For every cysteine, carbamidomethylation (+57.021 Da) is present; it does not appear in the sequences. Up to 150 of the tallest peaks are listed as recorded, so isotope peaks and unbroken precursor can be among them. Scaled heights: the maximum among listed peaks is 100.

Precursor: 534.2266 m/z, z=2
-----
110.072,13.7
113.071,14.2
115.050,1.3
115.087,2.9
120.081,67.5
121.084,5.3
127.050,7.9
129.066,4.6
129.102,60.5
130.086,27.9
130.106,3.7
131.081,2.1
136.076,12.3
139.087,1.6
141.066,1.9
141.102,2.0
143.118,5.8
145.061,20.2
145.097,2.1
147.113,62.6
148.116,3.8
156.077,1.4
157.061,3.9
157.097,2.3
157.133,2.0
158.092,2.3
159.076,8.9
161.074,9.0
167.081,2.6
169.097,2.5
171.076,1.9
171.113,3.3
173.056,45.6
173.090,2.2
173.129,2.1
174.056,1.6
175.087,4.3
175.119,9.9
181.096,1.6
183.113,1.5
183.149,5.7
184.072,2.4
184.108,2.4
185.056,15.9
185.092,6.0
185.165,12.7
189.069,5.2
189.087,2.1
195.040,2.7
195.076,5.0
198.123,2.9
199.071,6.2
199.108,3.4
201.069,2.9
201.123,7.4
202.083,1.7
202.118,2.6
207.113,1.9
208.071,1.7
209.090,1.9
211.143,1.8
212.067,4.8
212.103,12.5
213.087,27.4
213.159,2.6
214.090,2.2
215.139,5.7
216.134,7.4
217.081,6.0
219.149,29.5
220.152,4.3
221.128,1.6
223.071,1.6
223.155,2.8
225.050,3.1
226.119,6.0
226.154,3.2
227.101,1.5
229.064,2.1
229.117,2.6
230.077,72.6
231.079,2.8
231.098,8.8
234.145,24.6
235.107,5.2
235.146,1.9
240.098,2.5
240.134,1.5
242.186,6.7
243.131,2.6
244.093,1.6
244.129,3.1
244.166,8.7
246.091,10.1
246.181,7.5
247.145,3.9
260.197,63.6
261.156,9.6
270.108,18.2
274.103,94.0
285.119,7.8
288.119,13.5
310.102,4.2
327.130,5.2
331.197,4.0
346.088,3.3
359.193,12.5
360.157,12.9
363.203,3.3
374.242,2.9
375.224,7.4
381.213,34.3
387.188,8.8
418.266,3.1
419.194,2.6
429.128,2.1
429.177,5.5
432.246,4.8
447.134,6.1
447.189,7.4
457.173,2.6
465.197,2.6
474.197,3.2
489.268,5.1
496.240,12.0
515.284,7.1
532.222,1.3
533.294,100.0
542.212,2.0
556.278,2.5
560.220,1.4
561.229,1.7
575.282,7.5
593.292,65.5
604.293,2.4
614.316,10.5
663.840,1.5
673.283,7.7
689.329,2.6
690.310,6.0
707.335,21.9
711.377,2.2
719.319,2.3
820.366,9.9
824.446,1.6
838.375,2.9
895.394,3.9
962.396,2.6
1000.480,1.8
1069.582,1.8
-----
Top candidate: DGGMNPDFSK
Match confidence: near certain, 99%
Modified residues: none | Calculated mass: 1066.4390 Da | Share of listed intensity explained: 48% | Bond coverage: 8 of 9 | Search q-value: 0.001
Fragment ions: 115.050 int. GG, 120.081 immonium F, 121.084 immonium F isotope, 129.102 y1-18, 130.086 y1-17, 130.106 y1-18 isotope, 145.061 a2, 147.113 y1, 148.116 y1 isotope, 161.074 int. GM-28, 173.056 b2, 184.108 int. NP-28, 185.092 int. PD-28, 189.069 int. GM, 202.083 a3, 207.113 int. FS-28, 212.067 b3-18, 212.103 int. NP, 213.087 int. PD, 214.090 int. PD isotope, 216.134 y2-18, 230.077 b3, 231.079 b3 isotope, 234.145 y2, 235.107 int. FS, 235.146 y2 isotope, 246.091 int. MN, 327.130 int. NPD, 360.157 int. PDF, 363.203 y3-18, 381.213 y3, 447.189 int. PDFS, 474.197 int. NPDF, 496.240 y4, 575.282 y5-18, 593.292 y5, 689.329 y6-18, 690.310 y6-17, 707.335 y6, 820.366 y7-18, 838.375 y7, 895.394 y8

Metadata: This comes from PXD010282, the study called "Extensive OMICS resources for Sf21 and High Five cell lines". Species listed for the study: Spodoptera frugiperda and Trichoplusia ni. The sample: strain: Sf21; material: cells; extract: tryptic peptides, high pH reversed-phase prefractionated; method: MaxQuant Andromeda peak list, HCD FTMS. The peptides come from proteins digested with trypsin. These are deconvoluted peaks, so an ion of higher charge, the precursor included, can appear at its 1+ m/z.